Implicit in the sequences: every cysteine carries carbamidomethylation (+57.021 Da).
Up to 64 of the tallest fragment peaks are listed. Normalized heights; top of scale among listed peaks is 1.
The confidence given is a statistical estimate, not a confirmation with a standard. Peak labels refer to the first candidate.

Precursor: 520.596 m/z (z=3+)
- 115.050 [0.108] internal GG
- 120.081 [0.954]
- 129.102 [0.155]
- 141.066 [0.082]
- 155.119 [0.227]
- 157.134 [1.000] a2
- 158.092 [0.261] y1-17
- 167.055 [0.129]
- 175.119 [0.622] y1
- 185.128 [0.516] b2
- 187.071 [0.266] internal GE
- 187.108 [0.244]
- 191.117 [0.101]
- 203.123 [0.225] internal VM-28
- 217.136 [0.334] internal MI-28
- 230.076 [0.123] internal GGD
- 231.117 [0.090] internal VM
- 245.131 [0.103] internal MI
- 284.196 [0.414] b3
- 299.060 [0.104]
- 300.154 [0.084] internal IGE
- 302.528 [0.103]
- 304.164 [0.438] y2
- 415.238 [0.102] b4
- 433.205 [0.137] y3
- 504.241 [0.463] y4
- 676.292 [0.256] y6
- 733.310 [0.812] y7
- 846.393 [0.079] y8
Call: AIVMIGEIGGDAEER - high
Theoretical neutral mass: 1558.7661 Da
Intensity explained: 75%
Backbone bonds with an ion: 10 of 14
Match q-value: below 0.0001
Order not shown by the fragments: A1-I2, I5-E7, G10-D11

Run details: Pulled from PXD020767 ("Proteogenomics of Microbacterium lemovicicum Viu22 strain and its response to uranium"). Species of origin: Microbacterium sp. LEw-1055. Recorded for this sample: strain: Viu22. The sample was digested using trypsin. The instrument used was Q Exactive HF.